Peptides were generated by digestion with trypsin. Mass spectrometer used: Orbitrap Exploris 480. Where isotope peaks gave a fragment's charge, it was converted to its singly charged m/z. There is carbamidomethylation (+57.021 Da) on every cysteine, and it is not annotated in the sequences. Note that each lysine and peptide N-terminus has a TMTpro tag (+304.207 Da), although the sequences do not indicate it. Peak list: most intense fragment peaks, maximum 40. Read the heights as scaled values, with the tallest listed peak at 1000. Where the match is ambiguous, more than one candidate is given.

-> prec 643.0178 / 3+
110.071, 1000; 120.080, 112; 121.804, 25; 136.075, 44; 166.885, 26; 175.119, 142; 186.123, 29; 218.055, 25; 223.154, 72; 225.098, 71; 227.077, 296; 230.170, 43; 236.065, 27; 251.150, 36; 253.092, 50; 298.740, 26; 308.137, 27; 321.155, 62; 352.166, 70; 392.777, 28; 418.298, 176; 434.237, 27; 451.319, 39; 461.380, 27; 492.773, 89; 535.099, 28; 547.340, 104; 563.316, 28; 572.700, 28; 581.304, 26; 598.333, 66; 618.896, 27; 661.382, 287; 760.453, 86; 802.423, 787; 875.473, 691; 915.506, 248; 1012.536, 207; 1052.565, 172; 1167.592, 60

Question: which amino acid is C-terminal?
Arginine [R].

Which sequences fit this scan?
IENVDHLGFFIYR
Conf.: 99%

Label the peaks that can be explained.
110.071 (imm. H); 802.423 (y6); 875.473 (b5); 661.382 (b3); 915.506 (y7); 1012.536 (b6); 418.298 (b1); 1052.565 (y8); 175.119 (y1); 120.080 (imm. F); 547.340 (b2); 760.453 (b4); 223.154 (internal HL-CO); 225.098 (internal DH-CO); 352.166 (internal GFF); 598.333 (y4); 321.155 (y2-NH3); 1167.592 (y9); 253.092 (internal DH); 136.075 (imm. Y); 251.150 (internal HL); 563.316 (b7++); 434.237 (y3-NH3); 581.304 (y4-NH3)

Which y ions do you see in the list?
y1, y4, y6, y7, y8 and y9.